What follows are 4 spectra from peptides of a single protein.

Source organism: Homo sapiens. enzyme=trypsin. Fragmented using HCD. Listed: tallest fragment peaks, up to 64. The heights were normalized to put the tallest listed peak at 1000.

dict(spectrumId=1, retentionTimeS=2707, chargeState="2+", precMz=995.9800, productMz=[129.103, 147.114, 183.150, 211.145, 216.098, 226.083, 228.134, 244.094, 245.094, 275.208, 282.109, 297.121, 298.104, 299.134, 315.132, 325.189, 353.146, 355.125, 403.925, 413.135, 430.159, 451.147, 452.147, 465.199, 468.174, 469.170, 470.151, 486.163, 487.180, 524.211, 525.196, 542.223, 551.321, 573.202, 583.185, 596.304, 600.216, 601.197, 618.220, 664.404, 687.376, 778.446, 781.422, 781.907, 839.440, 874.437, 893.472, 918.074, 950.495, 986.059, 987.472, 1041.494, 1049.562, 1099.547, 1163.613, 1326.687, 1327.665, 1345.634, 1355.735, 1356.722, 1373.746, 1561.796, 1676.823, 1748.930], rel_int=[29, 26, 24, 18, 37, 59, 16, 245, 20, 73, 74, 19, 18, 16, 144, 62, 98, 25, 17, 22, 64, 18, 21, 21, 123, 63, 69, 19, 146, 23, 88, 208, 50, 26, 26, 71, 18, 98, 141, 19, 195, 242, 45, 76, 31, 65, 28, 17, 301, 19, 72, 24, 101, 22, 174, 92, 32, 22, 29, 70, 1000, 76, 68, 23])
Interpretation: NEADGMPINVGDGGLFEKK - very strong, 99%
Peak assignments: {"147.11": "y1", "275.21": "y2", "551.32": "y4", "664.40": "y5", "778.45": "y7", "893.47": "y8", "950.50": "y9", "1049.56": "y10", "1163.61": "y11", "1373.75": "y13", "687.38": "y13²⁺", "1561.80": "y15", "1676.82": "y16", "874.44": "y17²⁺", "244.09": "b2", "315.13": "b3", "430.16": "b4", "487.18": "b5", "618.22": "b6", "129.10": "y1-H2O", "1355.74": "y13-H2O", "1356.72": "y13-NH3", "226.08": "b2-H2O", "297.12": "b3-H2O", "298.10": "b3-NH3", "413.14": "b4-NH3", "469.17": "b5-H2O", "470.15": "b5-NH3", "600.22": "b6-H2O", "601.20": "b6-NH3", "216.10": "a2", "987.47": "p-NH3²⁺", "183.15": "int PI-CO", "211.15": "int PI", "228.13": "int IN", "325.19": "int PIN", "596.30": "int PINVGD"}

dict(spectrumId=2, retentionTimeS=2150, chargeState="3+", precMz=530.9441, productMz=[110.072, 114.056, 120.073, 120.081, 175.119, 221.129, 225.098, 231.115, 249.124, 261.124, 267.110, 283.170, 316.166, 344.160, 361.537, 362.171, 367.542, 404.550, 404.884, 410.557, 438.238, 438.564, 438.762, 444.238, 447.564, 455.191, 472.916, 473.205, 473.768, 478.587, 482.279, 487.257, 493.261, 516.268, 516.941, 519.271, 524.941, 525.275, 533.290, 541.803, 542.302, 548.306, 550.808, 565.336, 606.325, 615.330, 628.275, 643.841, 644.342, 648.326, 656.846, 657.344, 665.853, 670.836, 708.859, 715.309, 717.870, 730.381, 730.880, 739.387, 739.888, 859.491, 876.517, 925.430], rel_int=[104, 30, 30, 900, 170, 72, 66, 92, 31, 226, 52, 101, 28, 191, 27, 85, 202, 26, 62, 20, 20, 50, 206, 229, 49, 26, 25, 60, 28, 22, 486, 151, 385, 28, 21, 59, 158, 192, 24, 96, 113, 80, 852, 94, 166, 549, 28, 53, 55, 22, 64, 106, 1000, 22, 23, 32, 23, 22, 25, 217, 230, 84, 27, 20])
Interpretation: [Acetyl]-AFTEHSPLTPHRR - very strong, 99%
Peak assignments: {"175.12": "y1", "565.34": "y4", "283.17": "y4²⁺", "876.52": "y7", "438.76": "y7²⁺", "482.28": "y8²⁺", "550.81": "y9²⁺", "615.33": "y10²⁺", "410.56": "y10³⁺", "665.85": "y11²⁺", "444.24": "y11³⁺", "739.39": "y12²⁺", "493.26": "y12³⁺", "114.06": "b1", "261.12": "b2", "362.17": "b3", "628.28": "b5", "715.31": "b6", "708.86": "b12²⁺", "548.31": "y4-NH3", "859.49": "y7-NH3", "473.77": "y8-NH3²⁺", "541.80": "y9-H2O²⁺", "606.33": "y10-H2O²⁺", "656.85": "y11-H2O²⁺", "657.34": "y11-NH3²⁺", "730.38": "y12-H2O²⁺", "730.88": "y12-NH3²⁺", "344.16": "b3-H2O", "473.21": "b4-H2O", "524.94": "p-H2O³⁺", "221.13": "int FT-CO", "225.10": "int HS", "231.12": "int FT-H2O", "249.12": "int FT", "267.11": "int EH", "455.19": "int TEHS", "110.07": "H immonium", "120.08": "F immonium", "525.28": "p-H2O³⁺ M+1", "542.30": "y9-H2O²⁺ M+1", "739.89": "y12²⁺ M+1"}

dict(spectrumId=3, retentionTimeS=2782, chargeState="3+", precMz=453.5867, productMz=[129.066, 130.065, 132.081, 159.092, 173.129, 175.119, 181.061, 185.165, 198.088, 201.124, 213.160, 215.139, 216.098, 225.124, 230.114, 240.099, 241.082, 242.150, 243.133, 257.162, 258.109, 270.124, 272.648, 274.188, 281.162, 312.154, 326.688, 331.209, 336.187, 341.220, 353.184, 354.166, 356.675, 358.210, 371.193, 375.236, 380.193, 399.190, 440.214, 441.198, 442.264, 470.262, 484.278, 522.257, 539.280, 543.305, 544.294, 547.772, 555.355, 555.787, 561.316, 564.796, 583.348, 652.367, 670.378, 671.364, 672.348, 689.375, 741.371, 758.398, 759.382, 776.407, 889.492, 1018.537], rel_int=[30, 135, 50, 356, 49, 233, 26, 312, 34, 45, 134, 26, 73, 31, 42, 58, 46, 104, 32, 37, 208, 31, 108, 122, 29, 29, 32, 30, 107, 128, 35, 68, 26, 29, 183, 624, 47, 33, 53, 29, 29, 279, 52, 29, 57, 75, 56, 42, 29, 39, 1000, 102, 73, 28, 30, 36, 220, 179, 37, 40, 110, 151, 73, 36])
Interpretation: VLQELSQWTVR - very strong, 99%
Peak assignments: {"175.12": "y1", "274.19": "y2", "375.24": "y3", "561.32": "y4", "281.16": "y4²⁺", "689.38": "y5", "776.41": "y6", "889.49": "y7", "1018.54": "y8", "213.16": "b2", "341.22": "b3", "470.26": "b4", "583.35": "b5", "670.38": "b6", "257.16": "y2-NH3", "358.21": "y3-NH3", "543.31": "y4-H2O", "544.29": "y4-NH3", "272.65": "y4-NH3²⁺", "671.36": "y5-H2O", "672.35": "y5-NH3", "336.19": "y5-H2O²⁺", "758.40": "y6-H2O", "759.38": "y6-NH3", "380.19": "y6-NH3²⁺", "564.80": "y9-H2O²⁺", "652.37": "b6-H2O", "185.17": "a2", "442.26": "a4", "555.36": "a5", "173.13": "int LS-CO", "198.09": "int SQ-H2O", "201.12": "int LS", "215.14": "int EL-CO", "216.10": "int SQ", "225.12": "int EL-H2O", "230.11": "int QE-CO", "240.10": "int QE-H2O", "242.15": "int LQ", "243.13": "int EL", "258.11": "int QE", "353.18": "int LQE-H2O", "371.19": "int LQE", "484.28": "int LQEL", "159.09": "W immonium"}

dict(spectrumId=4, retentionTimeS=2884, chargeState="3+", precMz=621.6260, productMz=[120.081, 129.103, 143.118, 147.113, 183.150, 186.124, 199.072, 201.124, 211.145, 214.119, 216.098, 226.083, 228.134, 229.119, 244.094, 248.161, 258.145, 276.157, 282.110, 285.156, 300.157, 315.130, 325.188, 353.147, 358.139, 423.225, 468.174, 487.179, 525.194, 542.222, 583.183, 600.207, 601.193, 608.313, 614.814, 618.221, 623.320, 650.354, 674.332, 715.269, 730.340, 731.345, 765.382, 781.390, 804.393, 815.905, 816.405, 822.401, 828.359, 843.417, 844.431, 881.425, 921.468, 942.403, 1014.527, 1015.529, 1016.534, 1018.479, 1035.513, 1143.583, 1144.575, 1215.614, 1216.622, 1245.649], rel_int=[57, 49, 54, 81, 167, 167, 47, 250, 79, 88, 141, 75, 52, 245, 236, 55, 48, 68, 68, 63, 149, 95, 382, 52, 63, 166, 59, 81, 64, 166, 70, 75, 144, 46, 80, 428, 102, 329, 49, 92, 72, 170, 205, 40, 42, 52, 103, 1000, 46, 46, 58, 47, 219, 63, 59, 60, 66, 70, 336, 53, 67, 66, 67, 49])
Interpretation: NEADGMPINVGDGGLFEK - very strong, 99%
Peak assignments: {"147.11": "y1", "276.16": "y2", "423.23": "y3", "650.35": "y6", "765.38": "y7", "822.40": "y8", "921.47": "y9", "1035.51": "y10", "1245.65": "y12", "623.32": "y12²⁺", "244.09": "b2", "315.13": "b3", "487.18": "b5", "618.22": "b6", "715.27": "b7", "828.36": "b8", "942.40": "b9", "129.10": "y1-H2O", "258.15": "y2-H2O", "804.39": "y8-H2O", "1018.48": "y10-NH3", "614.81": "y12-NH3²⁺", "226.08": "b2-H2O", "600.21": "b6-H2O", "601.19": "b6-NH3", "216.10": "a2", "183.15": "int PI-CO", "186.12": "int NV-CO", "211.15": "int PI", "214.12": "int NV", "228.13": "int IN", "325.19": "int PIN", "120.08": "F immonium"}

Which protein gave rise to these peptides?
Ciliary neurotrophic factor (CNTF, P26441).

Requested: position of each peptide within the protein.
AFTEHSPLTPHRR (2-14), NEADGMPINVGDGGLFEK (137-154), NEADGMPINVGDGGLFEKK (137-155), VLQELSQWTVR (161-171).

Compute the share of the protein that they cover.
The sequence coverage is 43 of 200 residues, equal to 22%.